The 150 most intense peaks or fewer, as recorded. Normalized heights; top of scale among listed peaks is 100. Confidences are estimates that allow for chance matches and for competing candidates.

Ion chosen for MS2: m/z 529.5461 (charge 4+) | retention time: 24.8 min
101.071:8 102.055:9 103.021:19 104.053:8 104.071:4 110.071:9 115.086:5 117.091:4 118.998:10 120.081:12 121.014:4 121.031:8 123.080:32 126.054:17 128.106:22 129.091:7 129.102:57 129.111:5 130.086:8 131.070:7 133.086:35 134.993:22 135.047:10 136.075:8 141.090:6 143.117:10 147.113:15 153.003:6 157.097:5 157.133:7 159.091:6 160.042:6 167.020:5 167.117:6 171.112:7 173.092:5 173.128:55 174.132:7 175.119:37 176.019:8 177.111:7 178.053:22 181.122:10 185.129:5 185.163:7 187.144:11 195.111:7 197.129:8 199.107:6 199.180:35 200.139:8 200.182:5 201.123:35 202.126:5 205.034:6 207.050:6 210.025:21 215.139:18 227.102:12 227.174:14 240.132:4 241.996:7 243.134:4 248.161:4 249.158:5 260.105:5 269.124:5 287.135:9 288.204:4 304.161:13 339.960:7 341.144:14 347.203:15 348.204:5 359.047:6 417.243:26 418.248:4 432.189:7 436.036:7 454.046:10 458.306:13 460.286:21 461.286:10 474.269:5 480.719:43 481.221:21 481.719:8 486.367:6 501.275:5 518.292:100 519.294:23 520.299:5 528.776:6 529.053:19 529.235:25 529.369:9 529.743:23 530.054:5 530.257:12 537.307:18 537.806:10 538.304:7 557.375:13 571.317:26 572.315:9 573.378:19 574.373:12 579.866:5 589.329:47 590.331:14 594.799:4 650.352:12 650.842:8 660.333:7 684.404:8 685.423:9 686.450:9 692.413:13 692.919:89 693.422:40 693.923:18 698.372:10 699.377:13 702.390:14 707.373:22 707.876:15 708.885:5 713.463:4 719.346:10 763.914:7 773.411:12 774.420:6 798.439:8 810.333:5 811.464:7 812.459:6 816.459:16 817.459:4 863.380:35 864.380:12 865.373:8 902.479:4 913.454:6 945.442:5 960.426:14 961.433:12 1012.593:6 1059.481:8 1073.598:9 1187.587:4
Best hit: LLKGIDRYNPENLATLER, probability 0.99
Modifications: none | Theoretical neutral mass: 2114.1484 Da | Bond coverage: 11 of 17 | From protein: Eukaryotic translation initiation factor 3 subunit K (Eif3k, Q9DBZ5) | Protein positions: 14-31 | Taxon: Mus musculus | Neutral mass: 2114.155 Da
Fragment ions: 175.119 is y1, 304.161 is y2, 417.243 is y3, 518.292 is y4, 589.329 is y5, 816.459 is y7, 660.333 is y11(2+), 501.275 is y17(4+), 227.174 is b2, 1073.598 is b9, 537.307 is b9(2+), 650.352 is b11(2+), 707.373 is b12(2+), 763.914 is b13(2+), 287.135 is y2-NH3, 571.317 is y5-H2O, 684.404 is y6-H2O, 798.439 is y7-H2O, 698.372 is b12-H2O(2+), 199.180 is a2, 341.144 is NPE internal, 102.055 is immonium E, 129.111 is immonium R, 136.075 is immonium Y, 200.182 is a2 iso1, 418.248 is y3 iso1, 519.294 is y4 iso1, 520.299 is y4 iso2, 537.806 is b9(2+) iso1, 538.304 is b9(2+) iso2, 590.331 is y5 iso1, 707.876 is b12(2+) iso1, 817.459 is y7 iso1

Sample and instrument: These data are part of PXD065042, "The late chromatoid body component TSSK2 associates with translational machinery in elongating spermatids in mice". The origin of the sample is Mus musculus. Recorded for this sample: strain: C57BL/6; material: testis lysate; treatment: anti-TSSK2 immunoprecipitation; extract: co-immunoprecipitation on Protein G beads. Enzyme: trypsin. MS2 spectra: HCD, acquired on Q Exactive HF.